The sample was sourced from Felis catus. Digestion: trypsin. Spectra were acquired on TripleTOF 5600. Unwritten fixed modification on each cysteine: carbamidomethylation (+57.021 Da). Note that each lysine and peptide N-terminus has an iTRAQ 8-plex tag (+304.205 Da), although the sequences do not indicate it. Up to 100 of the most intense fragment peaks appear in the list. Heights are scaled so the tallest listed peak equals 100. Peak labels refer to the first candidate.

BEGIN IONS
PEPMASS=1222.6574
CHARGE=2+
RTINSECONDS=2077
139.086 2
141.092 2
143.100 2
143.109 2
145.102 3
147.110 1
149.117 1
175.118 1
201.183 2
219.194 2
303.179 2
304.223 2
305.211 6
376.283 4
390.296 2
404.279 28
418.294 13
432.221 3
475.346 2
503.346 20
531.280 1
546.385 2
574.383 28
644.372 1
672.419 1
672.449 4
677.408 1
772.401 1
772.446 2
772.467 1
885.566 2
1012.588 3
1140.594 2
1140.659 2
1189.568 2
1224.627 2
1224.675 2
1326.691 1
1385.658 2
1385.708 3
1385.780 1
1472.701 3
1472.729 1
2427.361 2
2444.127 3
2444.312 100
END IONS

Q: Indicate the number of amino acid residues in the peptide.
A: Residues: 20.

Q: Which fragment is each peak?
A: 175.118 y1 +R, 303.179 y3 +AG, 432.221 y4 +E, 531.280 y5 +V, 644.372 y6 +L, 772.446 y7 +Q, 1189.568 y10 +CQE, 1385.708 y12 +PV, 1472.729 y13 +S, 404.279 b1 +V, 503.346 b2 +V, 574.383 b3 +A, 885.566 b6 +PTI, 376.283 a1, 475.346 a2, 546.385 a3, 2444.312 parent, 305.211 tag ion

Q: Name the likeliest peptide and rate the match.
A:
  VVAPTISSPVCQEQLVEAGR - very high, 99%

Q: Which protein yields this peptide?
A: Talin 1 (TLN1, A0ABI7X3Y4), residues 739 to 758.